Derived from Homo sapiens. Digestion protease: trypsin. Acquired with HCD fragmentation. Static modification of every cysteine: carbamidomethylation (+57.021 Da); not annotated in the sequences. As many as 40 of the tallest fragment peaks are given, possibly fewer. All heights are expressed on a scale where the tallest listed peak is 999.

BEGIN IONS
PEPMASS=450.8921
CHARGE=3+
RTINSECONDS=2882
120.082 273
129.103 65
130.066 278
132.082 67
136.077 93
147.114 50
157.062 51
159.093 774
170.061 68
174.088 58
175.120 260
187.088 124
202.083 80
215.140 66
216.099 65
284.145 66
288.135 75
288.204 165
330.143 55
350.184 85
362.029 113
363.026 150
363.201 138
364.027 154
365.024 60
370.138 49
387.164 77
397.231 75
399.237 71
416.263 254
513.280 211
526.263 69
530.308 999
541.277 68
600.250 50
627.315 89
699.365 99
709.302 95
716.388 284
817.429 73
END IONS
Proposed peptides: {"NSQGFTWNQLR": "high, 99%"}
Modifications: none
Theoretical neutral mass: 1349.6476 Da
Intensity explained: 67%
Cleavages seen: 9 of 10
Protein: Interleukin-18 receptor accessory protein (IL18RAP, O95256)
Residues: 563-573
Residues whose order the peaks leave open: N1-S2
Ions assigned: 530.308 [y4], 159.093 [imm W], 716.388 [y5], 120.082 [imm F], 175.120 [y1], 416.263 [y3], 513.280 [y4-NH3], 288.204 [y2], 699.365 [y5-NH3], 350.184 [y5-NH3++], 202.083 [b2], 387.164 [b4], 288.135 [int. TW], 817.429 [y6], 399.237 [y3-NH3], 216.099 [int. SQ], 174.088 [a2], 330.143 [b3], 370.138 [b4-NH3]